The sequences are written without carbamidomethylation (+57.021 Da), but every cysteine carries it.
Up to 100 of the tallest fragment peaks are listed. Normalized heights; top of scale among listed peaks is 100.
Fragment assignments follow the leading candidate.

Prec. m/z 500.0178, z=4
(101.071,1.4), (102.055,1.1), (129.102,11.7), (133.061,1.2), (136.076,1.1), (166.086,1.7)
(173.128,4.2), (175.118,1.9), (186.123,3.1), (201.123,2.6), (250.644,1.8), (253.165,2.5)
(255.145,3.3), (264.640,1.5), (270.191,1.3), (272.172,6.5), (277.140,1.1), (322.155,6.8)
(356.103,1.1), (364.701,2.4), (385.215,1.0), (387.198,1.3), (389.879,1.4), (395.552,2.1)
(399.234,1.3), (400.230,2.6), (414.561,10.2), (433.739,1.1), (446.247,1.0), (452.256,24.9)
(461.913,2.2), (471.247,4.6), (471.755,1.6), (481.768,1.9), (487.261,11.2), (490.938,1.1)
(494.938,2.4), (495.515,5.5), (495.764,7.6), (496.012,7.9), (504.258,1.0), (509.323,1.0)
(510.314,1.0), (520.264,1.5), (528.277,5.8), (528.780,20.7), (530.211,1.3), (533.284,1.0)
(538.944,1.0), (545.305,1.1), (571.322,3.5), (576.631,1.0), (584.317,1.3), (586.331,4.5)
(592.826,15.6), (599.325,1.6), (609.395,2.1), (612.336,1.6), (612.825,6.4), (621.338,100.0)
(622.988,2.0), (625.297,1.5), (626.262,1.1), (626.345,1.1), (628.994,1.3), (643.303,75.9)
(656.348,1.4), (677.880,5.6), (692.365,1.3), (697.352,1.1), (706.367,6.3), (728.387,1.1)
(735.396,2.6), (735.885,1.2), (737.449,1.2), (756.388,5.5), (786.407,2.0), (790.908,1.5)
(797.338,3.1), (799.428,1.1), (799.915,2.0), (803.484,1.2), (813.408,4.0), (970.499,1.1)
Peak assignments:
| m/z | ion |
|---|---|
| 175.12 | y1 +R |
| 272.17 | y2 +P |
| 400.23 | y3 +Q |
| 487.26 | y4 +S |
| 586.33 | y5 +V |
| 786.41 | y7 +AE |
| 471.76 | y8²⁺ +R |
| 528.78 | y9²⁺ +N |
| 592.83 | y10²⁺ +K |
| 395.55 | y10³⁺ |
| 621.34 | y11²⁺ +G |
| 414.56 | y11³⁺ |
| 677.88 | y12²⁺ +I |
| 452.26 | y12³⁺ |
| 735.40 | y13²⁺ +D |
| 799.92 | y14²⁺ +E |
| 576.63 | y15³⁺ +E |
| 270.19 | b2 +LR |
| 399.23 | b3 +E |
| 528.28 | b4 +E |
| 264.64 | b4²⁺ |
| 643.30 | b5 +D |
| 322.16 | b5²⁺ |
| 756.39 | b6 +I |
| 813.41 | b7 +G |
| 706.37 | b12²⁺ |
| 533.28 | b14³⁺ +VS |
| 255.15 | y2-NH3 |
| 520.26 | y9-NH3²⁺ |
| 584.32 | y10-NH3²⁺ |
| 612.34 | y11-H2O²⁺ |
| 612.83 | y11-NH3²⁺ |
| 253.17 | b2-NH3 |
| 625.30 | b5-H2O |
| 790.91 | b14-NH3²⁺ |
| 495.52 | p-H2O⁴⁺ |
| 495.76 | p-NH3⁴⁺ |
| 186.12 | internal GK |
| 101.07 | immonium Q |
| 102.06 | immonium E |
| 496.01 | p-NH3⁴⁺ M+1 |
Candidate: LREEDIGKNRAEVSQPR
P(correct): 99%
Theoretical neutral mass: 1996.0450 Da | Mass error: -1.5 ppm | Share of listed intensity explained: 82% | From protein: Ubiquitin-like modifier-activating enzyme 1 (UBA1, P22314) | Location: 118-134 | Residues the ladder does not order: L1-R2, A11-E12

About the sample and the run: Sample source (organism): Homo sapiens. How were the ions fragmented? By HCD.